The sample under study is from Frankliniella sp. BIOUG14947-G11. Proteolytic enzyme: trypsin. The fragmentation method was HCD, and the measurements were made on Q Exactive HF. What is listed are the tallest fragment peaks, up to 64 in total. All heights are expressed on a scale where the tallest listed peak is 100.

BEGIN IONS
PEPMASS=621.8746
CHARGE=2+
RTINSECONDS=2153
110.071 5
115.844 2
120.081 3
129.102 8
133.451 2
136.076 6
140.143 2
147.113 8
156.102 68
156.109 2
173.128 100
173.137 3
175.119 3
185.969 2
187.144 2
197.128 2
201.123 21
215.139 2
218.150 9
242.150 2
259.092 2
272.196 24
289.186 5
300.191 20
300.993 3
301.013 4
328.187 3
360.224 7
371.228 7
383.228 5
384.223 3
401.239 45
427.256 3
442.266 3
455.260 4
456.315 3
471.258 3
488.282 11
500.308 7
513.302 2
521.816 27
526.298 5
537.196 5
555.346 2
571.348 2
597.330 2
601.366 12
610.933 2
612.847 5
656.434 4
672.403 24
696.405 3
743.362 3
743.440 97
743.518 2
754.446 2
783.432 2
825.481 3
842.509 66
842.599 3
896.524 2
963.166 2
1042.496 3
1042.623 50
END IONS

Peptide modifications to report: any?
Yes. To report: lactylation on K3.

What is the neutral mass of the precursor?
The value is 1241.735 Da, the product of (m/z − 1.00728) and 2.

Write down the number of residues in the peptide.
12 residues in total.

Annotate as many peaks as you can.
147.113 (y1 +K); 218.150 (y2 +A); 289.186 (y3 +A); 360.224 (y4 +A); 488.282 (y5 +Q); 601.366 (y6 +I); 672.403 (y7 +A); 743.440 (y8 +A); 842.509 (y9 +V); 1042.623 (y10 +K(lac)); 521.816 (y10 2+); 201.123 (b2 +TV); 401.239 (b3 +K(lac)); 500.308 (b4 +V); 571.348 (b5 +A); 442.266 (b8 2+ +AIQ); 513.302 (b10 2+ +AA); 129.102 (y1-H2O); 471.258 (y5-NH3); 825.481 (y9-NH3); 383.228 (b3-H2O); 173.128 (a2); 242.150 (int IQ); 272.196 (int VK(lac)-CO); 300.191 (int VK(lac)); 371.228 (int K(lac)VA); 384.223 (int AAIQ)

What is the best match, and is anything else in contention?
TVK(lac)VAAIQAAAK
Certainty: good

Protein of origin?
Oligomycin sensitivity conferral protein (LOC113204603, A0A6J1S3K7, Frankliniella occidentalis), residues 82 to 93; the same sequence is also encoded elsewhere (other genes: 1).

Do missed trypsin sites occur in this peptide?
It has none.

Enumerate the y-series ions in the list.
y1, y2, y3, y4, y5, y6, y7, y8, y9 and y10.